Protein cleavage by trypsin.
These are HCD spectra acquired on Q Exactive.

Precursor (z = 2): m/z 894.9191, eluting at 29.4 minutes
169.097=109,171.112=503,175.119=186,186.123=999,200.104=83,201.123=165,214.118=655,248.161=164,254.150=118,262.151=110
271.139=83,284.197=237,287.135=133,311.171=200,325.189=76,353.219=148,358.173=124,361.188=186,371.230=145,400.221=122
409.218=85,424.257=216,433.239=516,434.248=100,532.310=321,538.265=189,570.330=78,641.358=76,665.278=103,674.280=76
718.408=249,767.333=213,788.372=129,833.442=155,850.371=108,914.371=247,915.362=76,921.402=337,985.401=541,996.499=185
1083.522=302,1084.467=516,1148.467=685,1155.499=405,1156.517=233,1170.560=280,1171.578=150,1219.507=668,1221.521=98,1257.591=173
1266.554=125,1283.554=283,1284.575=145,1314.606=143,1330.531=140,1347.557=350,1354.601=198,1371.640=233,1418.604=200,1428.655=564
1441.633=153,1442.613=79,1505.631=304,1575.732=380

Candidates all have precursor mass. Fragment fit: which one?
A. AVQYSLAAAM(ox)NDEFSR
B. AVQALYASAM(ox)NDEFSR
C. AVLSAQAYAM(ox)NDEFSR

(C)
The b and y ion matches total 8 for A, 8 for B and 18 for C.

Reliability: almost certain
Annotated peaks: 171.11 is b2; 175.12 is y1; 262.15 is y2; 271.14 is int. AQA; 284.20 is b3; 287.14 is int. SAQ; 353.22 is b4-H2O; 358.17 is int. SAQA; 371.23 is b4; 400.22 is int. LSAQ; 409.22 is y3; 424.26 is b5-H2O; 538.27 is y4; 570.33 is b6; 641.36 is b7; 665.28 is y11-H2O++; 674.28 is y11++; 767.33 is y6; 850.37 is y7-CH4SO; 914.37 is y7; 921.40 is y8-CH4SO; 985.40 is y8; 1084.47 is y9-CH4SO; 1148.47 is y9; 1155.50 is y10-CH4SO; 1219.51 is y10; 1330.53 is y11-NH3; 1347.56 is y11; 1354.60 is y12-CH4SO; 1418.60 is y12; 1441.63 is y13-CH4SO; 1505.63 is y13